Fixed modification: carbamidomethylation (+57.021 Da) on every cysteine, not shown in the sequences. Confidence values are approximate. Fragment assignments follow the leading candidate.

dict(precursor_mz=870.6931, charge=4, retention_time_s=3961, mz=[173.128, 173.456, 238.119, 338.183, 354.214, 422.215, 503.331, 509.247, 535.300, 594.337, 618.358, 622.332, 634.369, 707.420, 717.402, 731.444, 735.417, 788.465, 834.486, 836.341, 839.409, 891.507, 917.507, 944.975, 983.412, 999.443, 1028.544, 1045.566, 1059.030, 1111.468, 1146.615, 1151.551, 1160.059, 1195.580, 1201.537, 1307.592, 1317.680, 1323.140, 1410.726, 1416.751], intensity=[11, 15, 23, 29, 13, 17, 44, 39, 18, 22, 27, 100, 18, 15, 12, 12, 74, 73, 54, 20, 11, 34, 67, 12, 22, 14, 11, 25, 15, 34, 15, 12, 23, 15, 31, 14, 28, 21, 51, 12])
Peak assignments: 503.331 -> y4; 618.358 -> y5 +D; 731.444 -> y6 +L; 788.465 -> y7 +G; 917.507 -> y8 +E; 1045.566 -> y9 +Q; 1146.615 -> y10 +T; 1317.680 -> y12 +GN; 1416.751 -> y13 +V; 944.975 -> y17++; 1059.030 -> y19++ +VE; 1160.059 -> y21++ +SD; 1195.580 -> y22++ +A; 1323.140 -> y25++ +GPT; 338.183 -> b3 +TVH; 509.247 -> b5 +GN; 622.332 -> b6 +I; 735.417 -> b7 +I; 834.486 -> b8 +V; 891.507 -> b9 +G; 1028.544 -> y9-NH3; 1151.551 -> y21-NH3++; 717.402 -> b7-H2O; 173.128 -> a2; 594.337 -> a6; 707.420 -> a7; 422.215 -> internal HGNI
Sequence: TVHGNIIVGPTASDVENKDDVGNTQEGLDTVRK at M+1 (prob. 90%)
Elemental formula: C145H240N44O55
Monoisotopic mass: 3477.7336 Da
Backbone bonds with an ion: 19 of 32
Stretches of unproven order: T1-H3, G4-N5, P10-T11, S13-D14, V15-E16, N17-D20, G22-N23, T30-K33

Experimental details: The material is from Fusobacterium nucleatum subsp. nucleatum ATCC 23726. The sample: strain: ATCC 23726; material: cells; genome: NZ_CP028109.1. Protein digestion was performed with trypsin. These are HCD spectra acquired on Orbitrap Fusion.